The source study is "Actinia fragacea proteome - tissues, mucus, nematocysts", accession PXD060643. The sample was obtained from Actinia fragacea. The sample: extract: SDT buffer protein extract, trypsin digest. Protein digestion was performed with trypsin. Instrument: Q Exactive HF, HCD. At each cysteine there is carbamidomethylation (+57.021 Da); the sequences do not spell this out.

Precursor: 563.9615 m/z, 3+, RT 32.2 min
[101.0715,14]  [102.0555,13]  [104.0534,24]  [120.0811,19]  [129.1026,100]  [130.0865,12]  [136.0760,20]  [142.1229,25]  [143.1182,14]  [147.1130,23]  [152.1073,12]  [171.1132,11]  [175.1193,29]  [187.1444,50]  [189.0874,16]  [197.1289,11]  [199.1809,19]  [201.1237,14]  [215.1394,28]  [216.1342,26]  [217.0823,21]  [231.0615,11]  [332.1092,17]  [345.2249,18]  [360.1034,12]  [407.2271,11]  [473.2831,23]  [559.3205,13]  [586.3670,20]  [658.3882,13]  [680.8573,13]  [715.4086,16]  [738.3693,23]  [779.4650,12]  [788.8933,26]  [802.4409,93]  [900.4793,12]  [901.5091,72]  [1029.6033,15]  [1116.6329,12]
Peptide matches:
1. LTDDESKVSELQAVR (prob. 0.99)
Formula: C70H120N20O28; Calculated mass: 1688.8581 Da; Precursor mass error: +2.7 ppm; Intensity explained: 65%; Backbone bonds with an ion: 12 of 14; Protein match: Myosin-10-like (LOC116307794, A0A6P8J216); Location: 1256-1270
Peaks accounted for:
[101.0715,14][imm Q]  [102.0555,13][imm E]  [104.0534,24][?]  [120.0811,19][?]  [129.1026,100][?]  [130.0865,12][?]  [136.0760,20][?]  [142.1229,25][?]  [143.1182,14][int. AV-CO]  [147.1130,23][?]  [152.1073,12][?]  [171.1132,11][int. AV]  [175.1193,29][y1]  [187.1444,50][a2]  [189.0874,16][int. TD-CO]  [197.1289,11][b2-H2O]  [199.1809,19][?]  [201.1237,14][?]  [215.1394,28][b2]  [216.1342,26][int. SK]  [217.0823,21][int. TD]  [231.0615,11][int. DD]  [332.1092,17][int. TDD]  [345.2249,18][y3]  [360.1034,12][int. DDE]  [407.2271,11][?]  [473.2831,23][y4]  [559.3205,13][?]  [586.3670,20][y5]  [658.3882,13][?]  [680.8573,13][y12++]  [715.4086,16][y6]  [738.3693,23][y13++]  [779.4650,12][?]  [788.8933,26][y14++]  [802.4409,93][y7]  [900.4793,12][?]  [901.5091,72][y8]  [1029.6033,15][y9]  [1116.6329,12][y10]